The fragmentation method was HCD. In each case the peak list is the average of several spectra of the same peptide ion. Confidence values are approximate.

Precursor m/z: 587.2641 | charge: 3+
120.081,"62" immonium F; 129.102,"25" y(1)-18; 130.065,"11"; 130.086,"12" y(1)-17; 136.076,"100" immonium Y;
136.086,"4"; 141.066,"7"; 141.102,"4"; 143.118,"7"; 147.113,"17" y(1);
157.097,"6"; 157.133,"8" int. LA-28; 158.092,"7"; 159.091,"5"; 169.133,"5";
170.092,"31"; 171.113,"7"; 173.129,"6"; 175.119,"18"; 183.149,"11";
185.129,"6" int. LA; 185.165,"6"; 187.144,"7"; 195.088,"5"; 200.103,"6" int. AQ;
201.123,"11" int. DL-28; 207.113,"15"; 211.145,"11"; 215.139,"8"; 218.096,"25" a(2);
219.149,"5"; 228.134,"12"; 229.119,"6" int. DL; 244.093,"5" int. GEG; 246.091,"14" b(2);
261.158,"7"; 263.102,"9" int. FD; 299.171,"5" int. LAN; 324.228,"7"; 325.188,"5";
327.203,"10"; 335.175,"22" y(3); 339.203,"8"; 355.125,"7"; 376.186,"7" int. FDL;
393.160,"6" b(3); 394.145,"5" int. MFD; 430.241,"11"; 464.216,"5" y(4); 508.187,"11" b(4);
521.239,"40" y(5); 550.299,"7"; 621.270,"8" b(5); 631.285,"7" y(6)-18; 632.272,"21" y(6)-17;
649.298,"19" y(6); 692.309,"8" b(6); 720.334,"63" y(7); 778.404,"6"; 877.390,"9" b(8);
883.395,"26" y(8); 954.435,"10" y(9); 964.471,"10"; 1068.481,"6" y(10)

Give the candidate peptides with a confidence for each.
  NMFDLANAYAQGEGMK (0.99)

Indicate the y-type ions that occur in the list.
y1, y3, y4, y5, y6, y7, y8, y9 and y10.